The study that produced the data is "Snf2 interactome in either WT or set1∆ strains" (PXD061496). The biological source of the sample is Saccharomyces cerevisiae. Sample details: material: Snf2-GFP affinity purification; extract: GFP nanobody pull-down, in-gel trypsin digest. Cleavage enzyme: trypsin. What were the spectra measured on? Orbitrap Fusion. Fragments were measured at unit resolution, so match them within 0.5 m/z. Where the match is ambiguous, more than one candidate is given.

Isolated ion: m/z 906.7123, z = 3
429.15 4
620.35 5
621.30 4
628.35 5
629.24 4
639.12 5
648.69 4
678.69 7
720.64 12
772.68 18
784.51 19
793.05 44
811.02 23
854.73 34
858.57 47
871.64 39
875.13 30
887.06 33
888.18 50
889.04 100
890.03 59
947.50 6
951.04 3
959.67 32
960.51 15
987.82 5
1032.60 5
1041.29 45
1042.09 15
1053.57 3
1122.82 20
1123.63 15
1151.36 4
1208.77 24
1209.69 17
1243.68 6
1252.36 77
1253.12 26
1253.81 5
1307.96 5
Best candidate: NTSD[Carbamidomethyl]YYYEDAGSNQYYVTQHDK
Chance of being right: 0.35
Other contenders: other [0.65]
What each peak is: 620.35 (b5-H2O+) | 628.35 (y5+) | 720.64 (y12++) | 959.67 (y16++) | 1041.29 (y17++) | 1053.57 (y8+) | 1122.82 (y18++) | 1151.36 (b19-H2O++) | 1208.77 (y19++) | 1252.36 (y20++)